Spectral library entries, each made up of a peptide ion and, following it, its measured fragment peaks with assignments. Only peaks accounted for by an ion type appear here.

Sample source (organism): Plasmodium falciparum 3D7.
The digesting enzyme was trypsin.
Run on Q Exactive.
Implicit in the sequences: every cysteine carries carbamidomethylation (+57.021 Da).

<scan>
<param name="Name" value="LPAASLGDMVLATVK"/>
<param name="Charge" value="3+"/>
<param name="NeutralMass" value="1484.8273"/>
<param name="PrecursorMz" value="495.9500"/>
<mzs>129.102 130.087 147.113 169.097 185.165 201.124 213.160 229.155 240.135 246.181 268.166 286.177 325.224 327.165 347.230 353.220 400.256 418.266 422.241 440.250 531.350 630.419 725.380</mzs>
<intensities>7 3 15 4 4 5 4 2 8 8 12 6 4 6 19 4 5 44 7 8 100 29 61</intensities>
<assignment>"y1-H2O" "y1-NH3" "y1" "internal-PA" "internal-VL-CO" "y4-NH3++" "internal-VL" "y2-NH3" "internal-PAA" "y2" "internal-LAT-H2O" "internal-LAT" "a4" "internal-PAAS" "y3" "b4" "y4-H2O" "y4" "b5-H2O" "b5" "y5" "y6" "b8"</assignment>
</scan>
Chance of being right: 99%